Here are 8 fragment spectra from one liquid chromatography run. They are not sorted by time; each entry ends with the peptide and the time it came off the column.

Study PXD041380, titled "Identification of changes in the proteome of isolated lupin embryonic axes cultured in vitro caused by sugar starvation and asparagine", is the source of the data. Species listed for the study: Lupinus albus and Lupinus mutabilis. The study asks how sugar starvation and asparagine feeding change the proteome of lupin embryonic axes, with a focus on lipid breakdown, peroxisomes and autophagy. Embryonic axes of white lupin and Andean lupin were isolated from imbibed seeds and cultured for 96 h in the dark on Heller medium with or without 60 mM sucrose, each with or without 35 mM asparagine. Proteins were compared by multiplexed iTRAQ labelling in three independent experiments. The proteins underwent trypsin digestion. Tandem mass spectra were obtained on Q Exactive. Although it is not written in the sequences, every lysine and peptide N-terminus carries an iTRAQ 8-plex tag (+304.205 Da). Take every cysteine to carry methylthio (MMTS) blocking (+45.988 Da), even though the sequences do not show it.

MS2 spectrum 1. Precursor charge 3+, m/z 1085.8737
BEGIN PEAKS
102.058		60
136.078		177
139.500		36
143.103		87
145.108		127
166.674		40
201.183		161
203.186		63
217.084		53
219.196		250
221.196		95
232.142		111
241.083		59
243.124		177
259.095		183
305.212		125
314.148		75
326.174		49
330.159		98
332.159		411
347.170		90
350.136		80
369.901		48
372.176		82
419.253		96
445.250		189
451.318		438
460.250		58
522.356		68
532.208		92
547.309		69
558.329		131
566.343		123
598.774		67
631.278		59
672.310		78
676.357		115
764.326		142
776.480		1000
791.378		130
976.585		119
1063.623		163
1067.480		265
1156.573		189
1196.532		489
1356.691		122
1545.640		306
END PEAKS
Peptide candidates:
- NQEDFEEFSDIEELYSSLPLDK (confident, 99%)
Assigned peaks:
| m/z | ion |
|---|---|
| 136.08 | Y immonium |
| 305.21 | intact tag |
| 372.18 | IEE internal |
| 419.25 | b1 |
| 451.32 | y1 |
| 547.31 | b2 |
| 566.34 | y2 |
| 676.36 | b3 |
| 776.48 | y4 |
| 791.38 | b4 |
| 976.59 | y6 |
| 1063.62 | y7 |
| 1067.48 | b6 |
| 1196.53 | b7 |
| 1545.64 | b10 |
tR = 166.5 min

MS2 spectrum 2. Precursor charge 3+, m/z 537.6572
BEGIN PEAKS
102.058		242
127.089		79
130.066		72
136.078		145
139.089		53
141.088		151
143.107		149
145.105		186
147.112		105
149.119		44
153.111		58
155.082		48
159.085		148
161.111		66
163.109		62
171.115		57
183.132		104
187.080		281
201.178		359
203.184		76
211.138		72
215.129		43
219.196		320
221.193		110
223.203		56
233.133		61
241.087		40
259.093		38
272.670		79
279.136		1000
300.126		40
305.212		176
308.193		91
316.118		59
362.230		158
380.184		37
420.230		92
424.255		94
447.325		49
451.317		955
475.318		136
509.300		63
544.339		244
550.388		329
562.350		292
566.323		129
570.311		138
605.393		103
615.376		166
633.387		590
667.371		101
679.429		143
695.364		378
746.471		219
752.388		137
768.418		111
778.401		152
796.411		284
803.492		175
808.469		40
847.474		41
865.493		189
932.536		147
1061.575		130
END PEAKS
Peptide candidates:
- GLSAIGEEVK (confident, 99%)
Assigned peaks:
| m/z | ion |
|---|---|
| 305.21 | intact tag |
| 362.23 | b1 |
| 447.33 | a2 |
| 451.32 | y1 |
| 475.32 | b2 |
| 544.34 | b3-18 |
| 550.39 | y2 |
| 562.35 | b3 |
| 605.39 | a4 |
| 615.38 | b4-18 |
| 633.39 | b4 |
| 679.43 | y3 |
| 746.47 | b5 |
| 803.49 | b6 |
| 808.47 | y4 |
| 847.47 | y5-18 |
| 865.49 | y5 |
| 932.54 | b7 |
| 1061.58 | b8 |
tR = 68.9 min

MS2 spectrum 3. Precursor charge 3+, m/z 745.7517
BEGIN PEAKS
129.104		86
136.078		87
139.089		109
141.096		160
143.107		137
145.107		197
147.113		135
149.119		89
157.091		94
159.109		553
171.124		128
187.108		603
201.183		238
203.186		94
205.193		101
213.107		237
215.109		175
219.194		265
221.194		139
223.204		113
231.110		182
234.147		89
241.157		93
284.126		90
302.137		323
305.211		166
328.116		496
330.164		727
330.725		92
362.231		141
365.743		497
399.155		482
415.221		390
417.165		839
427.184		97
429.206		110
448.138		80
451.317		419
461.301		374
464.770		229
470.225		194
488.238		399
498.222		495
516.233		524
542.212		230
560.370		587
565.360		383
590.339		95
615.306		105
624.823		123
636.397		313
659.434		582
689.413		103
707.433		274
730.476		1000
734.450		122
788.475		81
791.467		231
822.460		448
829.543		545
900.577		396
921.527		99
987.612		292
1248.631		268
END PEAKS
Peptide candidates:
- GVVVAVASPDDVDAANK (confident, 99%)
Assigned peaks:
| m/z | ion |
|---|---|
| 305.21 | intact tag |
| 362.23 | b1 |
| 427.18 | PDDV internal |
| 451.32 | y1 |
| 461.30 | b2 |
| 560.37 | b3 |
| 565.36 | y2 |
| 624.82 | y9^2 |
| 636.40 | y3 |
| 659.43 | b4 |
| 707.43 | y4 |
| 730.48 | b5 |
| 822.46 | y5 |
| 829.54 | b6 |
| 900.58 | b7 |
| 921.53 | y6 |
| 987.61 | b8 |
| 1248.63 | y9 |
tR = 72.5 min

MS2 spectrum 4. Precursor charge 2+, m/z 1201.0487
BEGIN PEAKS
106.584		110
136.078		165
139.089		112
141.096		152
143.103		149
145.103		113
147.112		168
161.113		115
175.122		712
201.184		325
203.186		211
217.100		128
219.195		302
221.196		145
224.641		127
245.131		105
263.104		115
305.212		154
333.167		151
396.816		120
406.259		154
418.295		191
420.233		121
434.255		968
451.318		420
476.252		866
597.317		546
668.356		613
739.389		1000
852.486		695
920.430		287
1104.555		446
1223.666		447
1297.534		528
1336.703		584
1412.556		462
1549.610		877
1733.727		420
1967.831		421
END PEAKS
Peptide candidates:
- EYAALHDCVEEISDSVDR (confident, 99%)
Assigned peaks:
| m/z | ion |
|---|---|
| 136.08 | Y immonium |
| 175.12 | y1 |
| 305.21 | intact tag |
| 406.26 | a1 |
| 434.26 | b1 |
| 476.25 | y4 |
| 597.32 | b2 |
| 668.36 | b3 |
| 739.39 | b4 |
| 852.49 | b5 |
| 920.43 | y8 |
| 1104.56 | b7 |
| 1297.53 | y11 |
| 1412.56 | y12 |
| 1549.61 | y13 |
| 1733.73 | y15 |
| 1967.83 | y17 |
tR = 153.5 min

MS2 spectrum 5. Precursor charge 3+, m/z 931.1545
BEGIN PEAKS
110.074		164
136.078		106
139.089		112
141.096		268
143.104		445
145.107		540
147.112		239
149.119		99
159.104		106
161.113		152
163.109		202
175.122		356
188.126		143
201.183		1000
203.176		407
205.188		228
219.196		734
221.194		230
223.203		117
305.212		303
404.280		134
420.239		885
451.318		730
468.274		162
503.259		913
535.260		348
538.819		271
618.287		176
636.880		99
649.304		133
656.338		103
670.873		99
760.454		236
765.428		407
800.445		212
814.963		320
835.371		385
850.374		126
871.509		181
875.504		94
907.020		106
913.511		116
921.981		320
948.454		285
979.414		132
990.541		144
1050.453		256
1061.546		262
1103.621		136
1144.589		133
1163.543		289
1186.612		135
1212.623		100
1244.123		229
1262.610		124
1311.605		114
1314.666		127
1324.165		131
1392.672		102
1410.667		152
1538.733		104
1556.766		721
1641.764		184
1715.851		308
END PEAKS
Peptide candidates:
- DHSKPVQEVIAEMTDGGVDR (confident, 99%)
Assigned peaks:
| m/z | ion |
|---|---|
| 110.07 | H immonium |
| 175.12 | y1 |
| 305.21 | intact tag |
| 420.24 | b1 |
| 503.26 | y5 |
| 538.82 | b4^2 |
| 618.29 | y6 |
| 636.88 | b6^2 |
| 765.43 | b8^2 |
| 814.96 | b9^2 |
| 850.37 | y8 |
| 871.51 | b10^2 |
| 907.02 | b11^2 |
| 979.41 | y9 |
| 1050.45 | y10 |
| 1163.54 | y11 |
| 1186.61 | y19^2 |
| 1262.61 | y12 |
| 1715.85 | y16 |
tR = 86.4 min

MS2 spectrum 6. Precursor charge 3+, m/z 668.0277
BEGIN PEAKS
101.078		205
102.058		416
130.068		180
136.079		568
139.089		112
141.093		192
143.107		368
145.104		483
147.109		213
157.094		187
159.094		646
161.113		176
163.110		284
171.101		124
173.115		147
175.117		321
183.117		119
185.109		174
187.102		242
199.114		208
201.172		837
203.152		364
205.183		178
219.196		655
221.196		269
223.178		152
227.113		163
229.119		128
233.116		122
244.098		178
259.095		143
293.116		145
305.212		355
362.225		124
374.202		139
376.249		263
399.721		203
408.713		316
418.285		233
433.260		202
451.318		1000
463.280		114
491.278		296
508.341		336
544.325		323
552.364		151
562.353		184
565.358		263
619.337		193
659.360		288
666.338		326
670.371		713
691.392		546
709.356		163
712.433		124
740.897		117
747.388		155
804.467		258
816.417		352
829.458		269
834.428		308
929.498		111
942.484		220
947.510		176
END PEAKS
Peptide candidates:
- ADQQSILDDFNK (confident, 99%)
Assigned peaks:
| m/z | ion |
|---|---|
| 305.21 | intact tag |
| 376.25 | b1 |
| 451.32 | y1 |
| 463.28 | a2 |
| 491.28 | b2 |
| 565.36 | y2 |
| 619.34 | b3 |
| 712.43 | y3 |
| 747.39 | b4 |
| 816.42 | b5-18 |
| 834.43 | b5 |
| 929.50 | b6-18 |
| 942.48 | y5 |
| 947.51 | b6 |
tR = 87.0 min

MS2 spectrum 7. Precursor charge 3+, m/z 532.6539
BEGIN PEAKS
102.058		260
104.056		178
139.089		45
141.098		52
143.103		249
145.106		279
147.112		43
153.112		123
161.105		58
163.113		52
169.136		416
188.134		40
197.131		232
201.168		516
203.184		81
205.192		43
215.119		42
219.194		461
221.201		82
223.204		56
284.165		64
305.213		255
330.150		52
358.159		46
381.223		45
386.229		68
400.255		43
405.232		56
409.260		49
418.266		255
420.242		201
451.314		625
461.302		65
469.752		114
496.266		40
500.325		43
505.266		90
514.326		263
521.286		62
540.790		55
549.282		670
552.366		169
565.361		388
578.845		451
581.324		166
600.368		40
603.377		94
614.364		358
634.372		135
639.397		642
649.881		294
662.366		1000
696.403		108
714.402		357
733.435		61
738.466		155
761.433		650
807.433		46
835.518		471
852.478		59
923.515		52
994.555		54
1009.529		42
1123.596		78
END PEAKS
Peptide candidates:
- DEIVPVSTK (confident, 99%)
Assigned peaks:
| m/z | ion |
|---|---|
| 305.21 | intact tag |
| 409.26 | y5-18^2 |
| 418.27 | y5^2 |
| 420.24 | b1 |
| 451.31 | y1 |
| 521.29 | a2 |
| 549.28 | b2 |
| 552.37 | y2 |
| 634.37 | a3 |
| 639.40 | y3 |
| 662.37 | b3 |
| 733.44 | a4 |
| 738.47 | y4 |
| 761.43 | b4 |
| 835.52 | y5 |
tR = 50.2 min

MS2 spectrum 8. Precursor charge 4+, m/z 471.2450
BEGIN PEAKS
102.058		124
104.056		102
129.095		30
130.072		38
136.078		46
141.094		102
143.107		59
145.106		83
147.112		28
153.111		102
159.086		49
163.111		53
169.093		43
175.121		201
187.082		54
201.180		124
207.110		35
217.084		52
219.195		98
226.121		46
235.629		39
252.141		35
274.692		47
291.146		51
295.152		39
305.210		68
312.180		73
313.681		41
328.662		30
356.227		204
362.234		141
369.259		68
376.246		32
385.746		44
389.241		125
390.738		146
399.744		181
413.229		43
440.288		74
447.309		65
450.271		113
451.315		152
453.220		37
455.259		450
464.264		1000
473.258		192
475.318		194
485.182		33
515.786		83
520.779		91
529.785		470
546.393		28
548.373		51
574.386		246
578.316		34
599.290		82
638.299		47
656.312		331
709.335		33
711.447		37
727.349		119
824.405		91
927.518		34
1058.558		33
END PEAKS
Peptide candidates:
- GIVHSEMPAGEGTHR (confident, 99%)
Assigned peaks:
| m/z | ion |
|---|---|
| 175.12 | y1 |
| 217.08 | SE internal |
| 226.12 | PAG internal |
| 235.63 | y4^2 |
| 291.15 | y5-18^2 |
| 295.15 | y2-17 |
| 312.18 | y2 |
| 328.66 | y6^2 |
| 356.23 | b4^2 |
| 362.23 | b1 |
| 390.74 | b5-18^2 |
| 399.74 | b5^2 |
| 413.23 | y3 |
| 453.22 | y4-17 |
| 455.26 | b6-18^2 |
| 464.26 | b6^2 |
| 475.32 | b2 |
| 485.18 | HSEM internal |
| 520.78 | b7-18^2 |
| 529.79 | b7^2 |
| 546.39 | a3 |
| 574.39 | b3 |
| 578.32 | b8^2 |
| 599.29 | y5 |
| 638.30 | y6-18 |
| 656.31 | y6 |
| 709.34 | y7-18 |
| 711.45 | b4 |
| 727.35 | y7 |
| 824.41 | y8 |
| 927.52 | b6 |
| 1058.56 | b7 |
tR = 26.8 min